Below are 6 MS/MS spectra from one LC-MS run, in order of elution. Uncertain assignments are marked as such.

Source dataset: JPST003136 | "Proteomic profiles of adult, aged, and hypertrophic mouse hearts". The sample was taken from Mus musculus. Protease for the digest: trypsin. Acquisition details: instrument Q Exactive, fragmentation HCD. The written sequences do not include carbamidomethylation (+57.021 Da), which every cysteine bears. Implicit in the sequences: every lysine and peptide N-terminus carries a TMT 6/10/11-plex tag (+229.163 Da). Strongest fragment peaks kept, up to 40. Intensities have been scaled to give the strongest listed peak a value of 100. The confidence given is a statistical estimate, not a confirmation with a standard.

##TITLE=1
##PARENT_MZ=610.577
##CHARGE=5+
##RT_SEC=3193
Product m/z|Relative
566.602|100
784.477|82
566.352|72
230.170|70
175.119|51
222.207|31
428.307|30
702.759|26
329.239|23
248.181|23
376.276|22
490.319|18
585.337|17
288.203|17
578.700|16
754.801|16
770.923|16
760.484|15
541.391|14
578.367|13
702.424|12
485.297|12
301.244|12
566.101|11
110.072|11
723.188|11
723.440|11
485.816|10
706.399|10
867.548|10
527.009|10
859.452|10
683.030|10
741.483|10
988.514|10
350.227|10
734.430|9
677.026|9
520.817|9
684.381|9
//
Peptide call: VVIQDPYRLPGPPGKPKVLER selected as M+3 (90%)
Modified residues: only the fixed ones
Formula: C133[13C]12H240N33[15N]3O34
Bond coverage: 9 of 20
Measured neutral mass: 3047.849 Da (M+3 peak)
Annotation: 175.119: y1, 485.816: y6(2+), 741.483: y9(2+), 527.009: y10(3+), 578.367: y12(3+), 754.801: y16(3+), 329.239: b1, 428.307: b2, 541.391: b3, 784.477: b5, 734.430: b11(2+), 301.244: a1, 684.381: int(PYRLPG), 230.170: whole tag, 578.700: y12(3+)+i

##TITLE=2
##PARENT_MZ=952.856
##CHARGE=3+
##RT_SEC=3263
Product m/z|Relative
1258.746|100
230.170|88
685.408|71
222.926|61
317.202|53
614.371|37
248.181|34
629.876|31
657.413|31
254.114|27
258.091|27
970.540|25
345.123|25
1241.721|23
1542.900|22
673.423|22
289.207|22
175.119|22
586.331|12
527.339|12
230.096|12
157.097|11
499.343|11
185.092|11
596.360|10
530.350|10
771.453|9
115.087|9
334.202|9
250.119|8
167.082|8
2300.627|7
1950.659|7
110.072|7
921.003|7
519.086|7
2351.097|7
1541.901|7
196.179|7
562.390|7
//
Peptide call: SPLSAPTSPCSPSVPAFKPSQVR selected as M+1 (90%)
Modified residues: only the fixed ones
Formula: C121[13C]8H209N31[15N]2O37S
Bond coverage: 9 of 22
Measured neutral mass: 2855.546 Da (M+1 peak)
Annotation: 175.119: y1, 586.331: y5, 1258.746: y9, 629.876: y9(2+), 1541.901: y12, 771.453: y12(2+), 317.202: b1, 527.339: b3, 614.371: b4, 685.408: b5, 970.540: b8, 1241.721: y9-NH3, 596.360: b4-H2O, 289.207: a1, 499.343: a3, 657.413: a5, 157.097: int(SP-CO), 167.082: int(SP-H2O), 185.092: int(SP), 230.096: int(PC-CO), 258.091: int(PC), 345.123: int(SPC), 673.423: int(PAFK), 230.170: whole tag, 1542.900: y12+i

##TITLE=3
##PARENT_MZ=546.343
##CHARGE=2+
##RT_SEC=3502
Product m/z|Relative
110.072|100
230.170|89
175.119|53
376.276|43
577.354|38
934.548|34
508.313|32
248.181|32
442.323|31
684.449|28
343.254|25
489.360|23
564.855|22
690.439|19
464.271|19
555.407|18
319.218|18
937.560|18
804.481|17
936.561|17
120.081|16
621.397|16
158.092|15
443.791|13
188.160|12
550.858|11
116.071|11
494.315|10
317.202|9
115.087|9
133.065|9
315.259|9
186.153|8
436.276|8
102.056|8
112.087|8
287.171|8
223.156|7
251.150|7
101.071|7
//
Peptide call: SFLLNLR (99%)
Modified residues: only the fixed ones
Formula: C48[13C]4H87N12[15N]O12
Bond coverage: 6 of 6
Measured neutral mass: 1090.671 Da
Annotation: 175.119: y1, 317.202: b1, 464.271: b2, 577.354: b3, 690.439: b4, 804.481: b5, 158.092: y1-NH3, 436.276: a2, 112.087: imm. R-NH3, 120.081: imm. F, 230.170: whole tag

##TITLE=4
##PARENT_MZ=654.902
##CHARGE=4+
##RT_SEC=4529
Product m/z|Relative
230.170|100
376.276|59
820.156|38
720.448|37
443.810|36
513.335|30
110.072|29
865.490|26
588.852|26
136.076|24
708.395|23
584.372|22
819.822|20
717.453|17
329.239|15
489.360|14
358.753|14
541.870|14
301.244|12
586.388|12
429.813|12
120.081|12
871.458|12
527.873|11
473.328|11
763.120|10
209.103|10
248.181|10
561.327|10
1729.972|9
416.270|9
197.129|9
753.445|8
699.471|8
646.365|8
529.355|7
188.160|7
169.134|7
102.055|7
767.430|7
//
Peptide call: VSLKPVIEDLSMELARK selected as M+1 (99%)
Modified residues: only the fixed ones
Formula: C109[13C]12H210N25[15N]3O32S
Bond coverage: 9 of 16
Measured neutral mass: 2615.579 Da (M+1 peak)
Annotation: 376.276: y1, 358.753: y4(2+), 588.852: y8(2+), 646.365: y9(2+), 767.430: y11(2+), 1729.972: y13, 865.490: y13(2+), 763.120: y16(3+), 329.239: b1, 416.270: b2, 529.355: b3, 443.810: b4(2+), 541.870: b6(2+), 720.448: b9(2+), 586.388: y3-NH3, 699.471: y4-NH3, 301.244: a1, 169.134: int(PV-CO), 197.129: int(PV), 102.055: imm. E, 230.170: whole tag

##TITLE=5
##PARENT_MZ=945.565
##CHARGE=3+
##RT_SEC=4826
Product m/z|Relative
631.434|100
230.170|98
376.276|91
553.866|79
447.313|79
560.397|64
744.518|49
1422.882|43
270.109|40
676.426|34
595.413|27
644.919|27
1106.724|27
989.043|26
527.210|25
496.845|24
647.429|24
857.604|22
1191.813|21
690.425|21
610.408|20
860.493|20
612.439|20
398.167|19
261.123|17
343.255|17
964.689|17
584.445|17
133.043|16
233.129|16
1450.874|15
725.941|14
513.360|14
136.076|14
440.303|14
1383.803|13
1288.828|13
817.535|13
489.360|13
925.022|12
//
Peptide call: RLLPIGLNICAPGDQELIALAK selected as M+1 (99%)
Modified residues: only the fixed ones
Formula: C122[13C]8H223N31[15N]2O34S
Bond coverage: 14 of 21
Measured neutral mass: 2833.673 Da (M+1 peak)
Annotation: 376.276: y1, 447.313: y2, 560.397: y3, 631.434: y4, 744.518: y5, 857.604: y6, 1383.803: y11, 612.439: b3, 440.303: b6(2+), 496.845: b7(2+), 1106.724: b8, 553.866: b8(2+), 610.408: b9(2+), 690.425: b10(2+), 1450.874: b11, 725.941: b11(2+), 860.493: b14(2+), 989.043: b16(2+), 595.413: b3-NH3, 584.445: a3, 1422.882: a11, 270.109: int(PGD), 398.167: int(PGDQ), 527.210: int(PGDQE), 133.043: imm. C(cam), 230.170: whole tag

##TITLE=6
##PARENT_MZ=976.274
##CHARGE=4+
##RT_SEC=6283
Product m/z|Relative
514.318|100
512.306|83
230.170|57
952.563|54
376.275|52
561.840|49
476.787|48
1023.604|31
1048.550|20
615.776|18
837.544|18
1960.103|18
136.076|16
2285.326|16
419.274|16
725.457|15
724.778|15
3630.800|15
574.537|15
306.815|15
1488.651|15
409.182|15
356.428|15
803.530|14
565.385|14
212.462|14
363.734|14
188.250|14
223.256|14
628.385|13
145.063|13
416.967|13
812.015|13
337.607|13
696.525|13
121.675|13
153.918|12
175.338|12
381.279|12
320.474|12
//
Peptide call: GVQPLLDAVLEYLPNPSEVQNYAILN(deam)QNDSK selected as M+1 (30%); GVQPLLDAVLEYLPNPSEVQNYAILNQN(deam)DSK selected as M+1 (20%); GVQPLLDAVLEYLPNPSEVQNYAILNQ(deam)NDSK selected as M+1 (5%); none of these (45%)
Measured neutral mass: 3901.067 Da (M+1 peak)
Annotation, taking the likeliest candidate: 376.275: y1, 1048.550: y7, 514.318: b3, 837.544: b6, 952.563: b7, 1023.604: b8, 136.076: imm. Y, 230.170: whole tag